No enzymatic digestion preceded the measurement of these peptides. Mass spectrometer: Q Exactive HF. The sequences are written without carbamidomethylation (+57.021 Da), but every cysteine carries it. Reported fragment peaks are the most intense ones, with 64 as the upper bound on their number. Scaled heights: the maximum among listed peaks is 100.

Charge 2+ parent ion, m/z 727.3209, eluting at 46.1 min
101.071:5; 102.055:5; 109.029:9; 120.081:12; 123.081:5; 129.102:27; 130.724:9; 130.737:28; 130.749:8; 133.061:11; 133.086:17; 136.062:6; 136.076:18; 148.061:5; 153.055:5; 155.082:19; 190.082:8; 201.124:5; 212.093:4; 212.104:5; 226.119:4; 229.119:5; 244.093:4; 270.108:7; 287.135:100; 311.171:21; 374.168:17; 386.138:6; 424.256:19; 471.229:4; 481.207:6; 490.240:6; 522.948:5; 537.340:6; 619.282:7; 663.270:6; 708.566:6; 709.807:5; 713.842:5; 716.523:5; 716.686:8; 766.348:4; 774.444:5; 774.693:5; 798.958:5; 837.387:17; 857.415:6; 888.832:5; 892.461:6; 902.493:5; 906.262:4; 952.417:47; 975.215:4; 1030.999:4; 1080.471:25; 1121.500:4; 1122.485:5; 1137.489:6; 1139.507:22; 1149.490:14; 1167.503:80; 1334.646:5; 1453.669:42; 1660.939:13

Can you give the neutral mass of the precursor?
Evaluating 2 × (m/z − 1.00728) gives 1452.627 Da.

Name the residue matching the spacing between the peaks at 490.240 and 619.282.
The gap comes to 129.042. The residue that fits is glutamate (E), residue mass 129.043.

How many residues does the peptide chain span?
It has 13 residues.

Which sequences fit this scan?
FRADEFADQSPGN
Probability: 99%

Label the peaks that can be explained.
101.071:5 imm(Q); 102.055:5 imm(E); 109.029:9 unknown; 120.081:12 imm(F); 123.081:5 unknown; 129.102:27 unknown; 130.724:9 unknown; 130.737:28 unknown; 130.749:8 unknown; 133.061:11 y1; 133.086:17 unknown; 136.062:6 unknown; 136.076:18 unknown; 148.061:5 unknown; 153.055:5 unknown; 155.082:19 int. PG; 190.082:8 y2; 201.124:5 unknown; 212.093:4 unknown; 212.104:5 unknown; 226.119:4 unknown; 229.119:5 unknown; 244.093:4 int. DQ; 270.108:7 y3-NH3; 287.135:100 y3; 311.171:21 unknown; 374.168:17 y4; 386.138:6 unknown; 424.256:19 unknown; 471.229:4 unknown; 481.207:6 unknown; 490.240:6 b4; 522.948:5 unknown; 537.340:6 unknown; 619.282:7 b5; 663.270:6 unknown; 708.566:6 unknown; 709.807:5 unknown; 713.842:5 unknown; 716.523:5 unknown; 716.686:8 unknown; 766.348:4 b6; 774.444:5 unknown; 774.693:5 unknown; 798.958:5 unknown; 837.387:17 b7; 857.415:6 unknown; 888.832:5 unknown; 892.461:6 unknown; 902.493:5 unknown; 906.262:4 unknown; 952.417:47 b8; 975.215:4 unknown; 1030.999:4 unknown; 1080.471:25 b9; 1121.500:4 unknown; 1122.485:5 unknown; 1137.489:6 unknown; 1139.507:22 a10; 1149.490:14 b10-H2O; 1167.503:80 b10; 1334.646:5 unknown; 1453.669:42 unknown; 1660.939:13 unknown